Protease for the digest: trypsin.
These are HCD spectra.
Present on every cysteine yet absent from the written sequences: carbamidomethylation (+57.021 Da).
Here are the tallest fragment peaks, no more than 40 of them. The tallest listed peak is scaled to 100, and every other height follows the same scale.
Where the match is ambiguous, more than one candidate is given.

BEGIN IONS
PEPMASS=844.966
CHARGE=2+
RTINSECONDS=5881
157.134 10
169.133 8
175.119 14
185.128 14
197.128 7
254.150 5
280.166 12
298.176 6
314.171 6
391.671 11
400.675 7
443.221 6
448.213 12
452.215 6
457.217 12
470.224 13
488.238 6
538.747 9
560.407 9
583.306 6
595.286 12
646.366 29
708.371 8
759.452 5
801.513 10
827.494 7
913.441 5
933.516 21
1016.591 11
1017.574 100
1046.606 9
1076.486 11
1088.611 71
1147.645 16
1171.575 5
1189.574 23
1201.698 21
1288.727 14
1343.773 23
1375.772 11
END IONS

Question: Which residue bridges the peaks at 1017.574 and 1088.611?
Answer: The residue mass of alanine (A) is 71.037, which matches the gap of 71.037.

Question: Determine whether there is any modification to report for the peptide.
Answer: Yes; deamidation on N15.

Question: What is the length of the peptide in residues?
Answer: Length: 16 residues.

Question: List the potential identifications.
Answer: ALESSIAPIVIFASN(+0.98)R
Match probability: 99%

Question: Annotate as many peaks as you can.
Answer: 175.119 (y(1)) | 448.213 (y(4)) | 595.286 (y(5)) | 708.371 (y(6)) | 1017.574 (y(9)) | 1088.611 (y(10)) | 1201.698 (y(11)) | 1288.727 (y(12)) | 1375.772 (y(13)) | 185.128 (b(2)) | 314.171 (b(3)) | 488.238 (b(5)) | 470.224 (b(5)-H2O) | 583.306 (b(6)-H2O) | 157.134 (a(2))

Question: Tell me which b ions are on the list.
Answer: b2, b3 and b5.

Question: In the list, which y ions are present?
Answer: y1, y4, y5, y6, y9, y10, y11, y12 and y13.